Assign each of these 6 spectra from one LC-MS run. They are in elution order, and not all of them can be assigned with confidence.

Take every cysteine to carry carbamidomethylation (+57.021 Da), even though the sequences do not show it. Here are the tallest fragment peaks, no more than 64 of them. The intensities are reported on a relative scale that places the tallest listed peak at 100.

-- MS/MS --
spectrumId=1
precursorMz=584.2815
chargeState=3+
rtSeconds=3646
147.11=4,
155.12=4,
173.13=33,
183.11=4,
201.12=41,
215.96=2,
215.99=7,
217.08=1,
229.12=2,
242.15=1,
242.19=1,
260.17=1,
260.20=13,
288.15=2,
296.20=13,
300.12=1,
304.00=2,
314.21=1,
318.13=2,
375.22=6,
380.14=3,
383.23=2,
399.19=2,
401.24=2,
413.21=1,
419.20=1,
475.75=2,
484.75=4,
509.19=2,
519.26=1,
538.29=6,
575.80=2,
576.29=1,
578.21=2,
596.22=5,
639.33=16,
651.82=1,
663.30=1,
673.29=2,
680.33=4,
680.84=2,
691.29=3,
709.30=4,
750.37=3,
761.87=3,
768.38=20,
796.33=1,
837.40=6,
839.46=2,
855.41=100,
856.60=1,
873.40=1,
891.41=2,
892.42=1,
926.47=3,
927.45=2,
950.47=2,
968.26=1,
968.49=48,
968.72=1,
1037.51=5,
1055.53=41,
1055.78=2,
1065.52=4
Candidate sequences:
#1 DLYGPDNHLVEWHR (confidence 90%)
Modifications: none; Cleavages seen: 4 of 13
What each peak is:
a2: 201.12
b2: 229.12
y10++: 651.82
y11++: 680.33
y12++: 761.87
y6: 839.46
Further peaks fit a co-eluting peptide: LSISETYDLK (2+), giving y1 147.11, y2 260.20, b3 314.21, y3 375.22, b4 401.24, y4 538.29, y5 639.33, y6 768.38, y7 855.41, y8 968.49, y9 1055.53

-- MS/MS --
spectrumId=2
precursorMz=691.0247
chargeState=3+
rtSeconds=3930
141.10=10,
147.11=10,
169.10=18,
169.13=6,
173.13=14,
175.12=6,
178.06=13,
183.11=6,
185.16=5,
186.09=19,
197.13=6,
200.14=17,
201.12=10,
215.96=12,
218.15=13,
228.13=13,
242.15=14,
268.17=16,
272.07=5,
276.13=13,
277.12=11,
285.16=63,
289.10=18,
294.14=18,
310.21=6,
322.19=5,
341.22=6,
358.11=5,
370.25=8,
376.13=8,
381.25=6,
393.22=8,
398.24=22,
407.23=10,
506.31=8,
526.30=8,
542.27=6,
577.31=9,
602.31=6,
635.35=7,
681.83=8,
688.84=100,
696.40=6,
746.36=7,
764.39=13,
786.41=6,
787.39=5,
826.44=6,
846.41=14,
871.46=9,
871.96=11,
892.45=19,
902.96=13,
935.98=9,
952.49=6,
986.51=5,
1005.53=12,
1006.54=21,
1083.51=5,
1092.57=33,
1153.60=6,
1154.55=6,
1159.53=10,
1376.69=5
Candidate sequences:
#1 VTEGLTDVILYHQPDDKK (confidence 80%)
#2 NIGFSHLHQRSASEIAFR picked at isotope +1 (confidence 10%)
More than one peptide fits the precursor and some of the fragments.
What each peak is for the leading candidate:
y1: 147.11
a2: 173.13
b2-H2O: 183.11
b2: 201.12
y5: 602.31
y13++: 786.41
y15++: 871.46
y15++ isotope: 871.96
y16++: 935.98
y17++: 986.51

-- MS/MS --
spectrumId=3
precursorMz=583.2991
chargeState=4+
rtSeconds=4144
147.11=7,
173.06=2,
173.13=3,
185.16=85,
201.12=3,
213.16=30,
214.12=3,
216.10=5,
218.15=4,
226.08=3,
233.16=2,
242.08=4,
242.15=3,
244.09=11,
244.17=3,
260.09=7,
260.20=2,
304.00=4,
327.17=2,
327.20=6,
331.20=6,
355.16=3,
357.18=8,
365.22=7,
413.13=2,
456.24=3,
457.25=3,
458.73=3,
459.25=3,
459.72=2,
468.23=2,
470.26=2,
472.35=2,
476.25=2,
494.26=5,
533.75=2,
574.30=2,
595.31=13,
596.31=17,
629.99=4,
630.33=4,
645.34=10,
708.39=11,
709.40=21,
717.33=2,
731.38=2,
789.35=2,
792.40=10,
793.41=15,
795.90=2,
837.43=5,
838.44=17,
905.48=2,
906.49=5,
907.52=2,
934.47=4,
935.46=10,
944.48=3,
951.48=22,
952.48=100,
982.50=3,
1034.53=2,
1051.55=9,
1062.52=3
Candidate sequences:
#1 LQSNPSLEGVSHVVVDEVHER (confidence 90%)
Modifications: none; Cleavages seen: 5 of 20
What each peak is:
b2: 242.15
y17+++: 629.99
y13++: 731.38
y14++: 795.90
y17++: 944.48
y8: 982.50

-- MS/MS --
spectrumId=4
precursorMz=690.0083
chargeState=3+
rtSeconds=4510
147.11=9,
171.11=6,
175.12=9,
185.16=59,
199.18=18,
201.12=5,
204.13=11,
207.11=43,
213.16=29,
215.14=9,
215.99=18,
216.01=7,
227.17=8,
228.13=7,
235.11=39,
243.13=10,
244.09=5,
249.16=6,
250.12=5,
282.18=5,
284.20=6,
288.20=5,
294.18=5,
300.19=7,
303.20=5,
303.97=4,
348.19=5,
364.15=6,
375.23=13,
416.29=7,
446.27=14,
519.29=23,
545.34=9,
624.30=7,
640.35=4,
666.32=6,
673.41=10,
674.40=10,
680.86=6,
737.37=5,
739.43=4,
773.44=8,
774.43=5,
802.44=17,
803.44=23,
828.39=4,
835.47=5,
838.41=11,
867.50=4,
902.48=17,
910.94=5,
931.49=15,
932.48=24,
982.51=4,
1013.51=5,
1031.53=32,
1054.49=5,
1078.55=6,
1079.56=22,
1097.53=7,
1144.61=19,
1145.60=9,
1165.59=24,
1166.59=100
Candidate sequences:
#1 IIGLDQVAGM[Oxidation]SETAM[Oxidation]PGAFK (confidence 90%)
Modifications: oxidation on M10 and oxidation on M15; Cleavages seen: 11 of 19
What each peak is:
y1: 147.11
a2: 199.18
b2: 227.17
b3: 284.20
y2: 294.18
y3-NH3: 348.19
y5: 519.29
y6: 666.32
y7: 737.37
b7: 739.43
y8: 838.41
b9: 867.50
y10: 1054.49
Further peaks fit a co-eluting peptide: VISFEEQVASIR (2+), giving y1 175.12, b2 213.16, y2 288.20, b3 300.19, y3 375.23, y4 446.27, y5 545.34, y7 802.44, y8 931.49, y9 1078.55, y10 1165.59

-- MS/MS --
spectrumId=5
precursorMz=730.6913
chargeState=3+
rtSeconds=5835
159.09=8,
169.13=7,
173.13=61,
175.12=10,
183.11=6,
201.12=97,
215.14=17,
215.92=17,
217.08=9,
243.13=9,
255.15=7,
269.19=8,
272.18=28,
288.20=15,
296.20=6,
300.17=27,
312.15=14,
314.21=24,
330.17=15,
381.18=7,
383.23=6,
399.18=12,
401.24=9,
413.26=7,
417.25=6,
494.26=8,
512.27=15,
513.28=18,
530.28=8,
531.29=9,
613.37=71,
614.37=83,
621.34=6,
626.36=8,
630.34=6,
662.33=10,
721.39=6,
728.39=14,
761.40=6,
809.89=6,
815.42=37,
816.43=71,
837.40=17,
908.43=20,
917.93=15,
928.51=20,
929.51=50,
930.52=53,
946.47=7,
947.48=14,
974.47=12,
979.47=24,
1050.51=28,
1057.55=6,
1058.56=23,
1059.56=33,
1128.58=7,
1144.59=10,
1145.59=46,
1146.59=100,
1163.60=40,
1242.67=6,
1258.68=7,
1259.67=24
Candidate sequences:
#1 EILSEVERNLQDAMQVCR (confidence 60%)
What each peak is:
y1: 175.12
a2: 215.14
b2: 243.13
y13++: 809.89
y15++: 917.93
y16++: 974.47

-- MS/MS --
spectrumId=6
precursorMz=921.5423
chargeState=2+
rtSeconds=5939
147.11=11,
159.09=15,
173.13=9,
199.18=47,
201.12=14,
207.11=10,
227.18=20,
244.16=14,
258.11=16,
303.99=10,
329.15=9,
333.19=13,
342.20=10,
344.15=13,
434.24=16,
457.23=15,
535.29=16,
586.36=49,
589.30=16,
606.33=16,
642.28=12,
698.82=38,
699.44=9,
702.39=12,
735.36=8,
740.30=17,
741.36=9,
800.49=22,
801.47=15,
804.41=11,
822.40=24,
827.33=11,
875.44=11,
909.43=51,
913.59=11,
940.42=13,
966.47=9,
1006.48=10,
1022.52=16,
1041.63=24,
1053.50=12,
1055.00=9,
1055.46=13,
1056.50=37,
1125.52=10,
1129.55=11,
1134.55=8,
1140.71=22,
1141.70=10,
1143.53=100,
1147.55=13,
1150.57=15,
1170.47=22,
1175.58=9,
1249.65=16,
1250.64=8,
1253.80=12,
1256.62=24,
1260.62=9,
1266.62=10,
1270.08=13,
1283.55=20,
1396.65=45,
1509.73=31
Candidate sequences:
#1 IFQEALVQITLPTLQK (confidence 90%)
Modifications: none; Cleavages seen: 7 of 15
What each peak is:
y1: 147.11
y5: 586.36
b5: 589.30
y6: 699.44
b6: 702.39
y7: 800.49
y9: 1041.63
y10: 1140.71
y11: 1253.80

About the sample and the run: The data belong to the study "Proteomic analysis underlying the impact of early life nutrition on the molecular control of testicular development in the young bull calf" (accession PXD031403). The sample material stems from Bos taurus. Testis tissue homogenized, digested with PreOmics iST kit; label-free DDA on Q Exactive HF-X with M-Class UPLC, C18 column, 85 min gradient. Recorded for this sample: material: testes parenchyma. Digest: trypsin. Note that fragmentation was by HCD.